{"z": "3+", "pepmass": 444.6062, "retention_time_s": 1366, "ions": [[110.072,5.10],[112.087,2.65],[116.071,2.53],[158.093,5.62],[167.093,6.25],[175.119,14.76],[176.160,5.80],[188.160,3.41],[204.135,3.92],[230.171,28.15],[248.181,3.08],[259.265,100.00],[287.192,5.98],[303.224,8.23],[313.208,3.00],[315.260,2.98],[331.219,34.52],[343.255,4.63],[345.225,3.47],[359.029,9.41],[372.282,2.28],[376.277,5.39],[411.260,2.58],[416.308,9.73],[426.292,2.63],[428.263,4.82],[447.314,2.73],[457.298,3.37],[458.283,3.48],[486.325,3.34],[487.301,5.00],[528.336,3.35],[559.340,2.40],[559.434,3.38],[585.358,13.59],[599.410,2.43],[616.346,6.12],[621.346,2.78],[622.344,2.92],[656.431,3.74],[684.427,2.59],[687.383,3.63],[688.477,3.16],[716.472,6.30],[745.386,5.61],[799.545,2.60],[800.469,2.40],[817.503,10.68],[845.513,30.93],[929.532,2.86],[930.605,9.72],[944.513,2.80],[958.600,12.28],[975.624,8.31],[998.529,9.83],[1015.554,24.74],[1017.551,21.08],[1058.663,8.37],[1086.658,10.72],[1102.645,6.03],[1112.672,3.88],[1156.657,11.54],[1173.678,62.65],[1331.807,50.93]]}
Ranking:
1. (+229.16)-K(+229.16)EELQAR (0.99)
Mods: a TMT 6/10/11-plex tag on the N-terminus and a TMT 6/10/11-plex tag on K1 | Elemental formula: C52[13C]8H104N14[15N]2O17 | Precursor error: -0.5 ppm | Explained intensity: 31% | Bond coverage: 6 of 6 | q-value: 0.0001 | Source protein: Septation ring formation regulator EzrA (ezrA, O34894) | Precursor neutral mass: 1330.797 Da | Order not shown by the fragments: none
Labelled peaks: 112.09 imm(R-NH3); 158.09 y1-NH3; 175.12 y1; 230.17 intact tag; 487.30 y4; 559.43 a1; 616.35 y5; 688.48 a2; 716.47 b2; 745.39 y6; 845.51 b3; 930.61 a4; 958.60 b4; 1058.66 a5; 1086.66 b5; 1331.81 p

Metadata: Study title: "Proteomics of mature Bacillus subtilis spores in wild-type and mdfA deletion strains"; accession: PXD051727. The sample comes from Bacillus subtilis PY79. Recorded for this sample: strain: PY79; material: mature spores; extract: high pH reversed-phase peptide fraction; fraction: 3. Proteolysis was carried out with trypsin. The instrument in this experiment was Orbitrap Fusion.